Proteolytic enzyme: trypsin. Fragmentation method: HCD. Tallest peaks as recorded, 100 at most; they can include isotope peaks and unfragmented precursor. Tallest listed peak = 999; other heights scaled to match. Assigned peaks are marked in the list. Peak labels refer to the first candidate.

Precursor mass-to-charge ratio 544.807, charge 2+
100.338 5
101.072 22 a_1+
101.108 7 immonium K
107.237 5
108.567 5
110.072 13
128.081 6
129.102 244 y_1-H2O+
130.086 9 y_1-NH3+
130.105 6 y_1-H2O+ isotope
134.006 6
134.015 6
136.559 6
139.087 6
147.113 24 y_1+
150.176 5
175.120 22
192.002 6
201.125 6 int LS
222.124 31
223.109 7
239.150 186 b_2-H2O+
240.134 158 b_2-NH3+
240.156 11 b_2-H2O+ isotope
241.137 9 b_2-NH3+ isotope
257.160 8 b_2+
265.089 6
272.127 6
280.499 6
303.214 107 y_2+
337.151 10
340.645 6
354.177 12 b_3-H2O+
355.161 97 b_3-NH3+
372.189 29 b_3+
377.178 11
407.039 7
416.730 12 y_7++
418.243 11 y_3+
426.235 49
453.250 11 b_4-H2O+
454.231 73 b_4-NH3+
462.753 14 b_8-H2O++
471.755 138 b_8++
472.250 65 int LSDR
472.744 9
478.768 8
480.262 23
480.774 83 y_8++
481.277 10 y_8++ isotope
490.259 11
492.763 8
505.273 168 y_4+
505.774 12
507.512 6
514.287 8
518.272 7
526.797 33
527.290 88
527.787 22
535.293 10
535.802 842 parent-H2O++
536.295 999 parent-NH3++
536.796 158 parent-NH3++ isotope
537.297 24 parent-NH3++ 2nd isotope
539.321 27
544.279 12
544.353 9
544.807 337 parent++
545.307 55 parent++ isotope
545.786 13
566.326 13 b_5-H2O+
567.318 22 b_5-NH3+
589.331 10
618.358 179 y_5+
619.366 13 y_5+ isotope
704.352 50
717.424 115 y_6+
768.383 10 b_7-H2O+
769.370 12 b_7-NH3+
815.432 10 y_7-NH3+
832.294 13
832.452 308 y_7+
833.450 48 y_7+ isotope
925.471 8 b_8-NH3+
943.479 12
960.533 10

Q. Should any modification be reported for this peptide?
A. Negative.

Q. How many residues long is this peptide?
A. 9 amino acid residues.

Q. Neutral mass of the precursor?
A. 1087.599 Da, calculated as (m/z − 1.00728) × 2.

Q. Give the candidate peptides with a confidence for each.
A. QKDVLSDRK, probability 99%

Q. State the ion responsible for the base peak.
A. m/z 536.295 is identified as parent-NH3++, representing the whole peptide after loss of ammonia.

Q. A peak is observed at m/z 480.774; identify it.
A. m/z 480.774 = y_8++; the last 8 residues (KDVLSDRK), charge 2+.